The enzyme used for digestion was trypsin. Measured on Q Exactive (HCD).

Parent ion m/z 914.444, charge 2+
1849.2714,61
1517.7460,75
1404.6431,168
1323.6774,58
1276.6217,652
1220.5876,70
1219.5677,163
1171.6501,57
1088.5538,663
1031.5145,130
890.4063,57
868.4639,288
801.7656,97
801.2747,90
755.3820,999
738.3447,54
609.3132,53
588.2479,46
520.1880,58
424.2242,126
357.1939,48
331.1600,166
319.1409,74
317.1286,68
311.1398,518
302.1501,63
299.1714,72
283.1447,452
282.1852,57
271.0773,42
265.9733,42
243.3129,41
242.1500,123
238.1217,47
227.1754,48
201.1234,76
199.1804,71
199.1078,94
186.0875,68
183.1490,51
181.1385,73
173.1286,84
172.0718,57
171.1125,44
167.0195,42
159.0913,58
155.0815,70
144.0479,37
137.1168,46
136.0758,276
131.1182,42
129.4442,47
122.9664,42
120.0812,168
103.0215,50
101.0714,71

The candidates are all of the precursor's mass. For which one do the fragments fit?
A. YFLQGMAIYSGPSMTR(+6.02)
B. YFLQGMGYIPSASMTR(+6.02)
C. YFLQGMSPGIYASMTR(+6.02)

Candidate B: YFLQGMGYIPSASMTR(+6.02).

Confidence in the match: high, 99%
Fragment matches:
mz,ion
101.0714,Q immonium
120.0812,F immonium
136.0758,Y immonium
181.1385,y1+
186.0875,internal-QG
242.1500,internal-LQ
282.1852,y2+
283.1447,a2+
299.1714,internal-LQG
311.1398,b2+
317.1286,internal-QGM
424.2242,b3+
609.3132,b5+
738.3447,y7-NH3+
755.3820,y7+
868.4639,y8+
1031.5145,y9+
1088.5538,y10+
1219.5677,y11+
1276.6217,y12+
1404.6431,y13+
1517.7460,y14+